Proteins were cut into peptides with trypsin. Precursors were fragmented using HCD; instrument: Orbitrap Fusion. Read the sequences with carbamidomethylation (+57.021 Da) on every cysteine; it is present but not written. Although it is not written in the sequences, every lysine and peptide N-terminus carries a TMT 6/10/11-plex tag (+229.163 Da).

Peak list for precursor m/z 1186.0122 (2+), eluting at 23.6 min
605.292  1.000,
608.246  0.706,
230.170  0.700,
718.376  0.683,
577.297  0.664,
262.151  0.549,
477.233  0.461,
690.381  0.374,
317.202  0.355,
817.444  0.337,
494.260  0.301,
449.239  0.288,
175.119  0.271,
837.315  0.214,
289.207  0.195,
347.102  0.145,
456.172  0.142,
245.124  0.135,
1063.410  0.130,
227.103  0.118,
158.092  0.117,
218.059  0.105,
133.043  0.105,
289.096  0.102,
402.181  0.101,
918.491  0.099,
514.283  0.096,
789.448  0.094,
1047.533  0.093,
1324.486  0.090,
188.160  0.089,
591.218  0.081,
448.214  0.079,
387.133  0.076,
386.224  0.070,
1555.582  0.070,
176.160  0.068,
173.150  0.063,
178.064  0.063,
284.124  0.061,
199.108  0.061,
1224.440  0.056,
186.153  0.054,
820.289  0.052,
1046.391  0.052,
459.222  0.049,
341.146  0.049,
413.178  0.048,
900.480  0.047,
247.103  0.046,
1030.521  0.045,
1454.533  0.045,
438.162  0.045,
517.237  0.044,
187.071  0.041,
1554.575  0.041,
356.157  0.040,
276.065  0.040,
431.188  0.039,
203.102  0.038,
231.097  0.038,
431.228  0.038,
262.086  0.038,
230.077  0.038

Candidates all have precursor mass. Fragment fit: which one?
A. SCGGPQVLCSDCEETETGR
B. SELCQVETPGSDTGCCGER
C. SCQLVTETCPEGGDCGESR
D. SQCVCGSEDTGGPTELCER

(C)
Match counts for b and y ions: 3 for A, 2 for B, 15 for C and 3 for D.

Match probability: 99%
Annotation:
175.119,y1
262.151,y2
448.214,y4
608.246,y5
837.315,y8
1063.410,y10
1324.486,y12
1554.575,y14
317.202,b1
477.233,b2
605.292,b3
718.376,b4
817.444,b5
918.491,b6
1047.533,b7
158.092,y1-NH3
245.124,y2-NH3
431.188,y4-NH3
591.218,y5-NH3
820.289,y8-NH3
1046.391,y10-NH3
459.222,b2-H2O
900.480,b6-H2O
289.207,a1
449.239,a2
577.297,a3
690.381,a4
789.448,a5
187.071,internal EG
199.108,internal PE-CO
203.102,internal TE-CO
218.059,internal CG
227.103,internal PE
230.077,internal GGD
231.097,internal TE
262.086,internal TC
276.065,internal DC
284.124,internal PEG
289.096,internal CQ
341.146,internal PEGG
347.102,internal CGE
387.133,internal CPE
402.181,internal CQL
456.172,internal PEGGD
133.043,imm. C(cam)
230.170,whole tag
1555.582,y14 M+1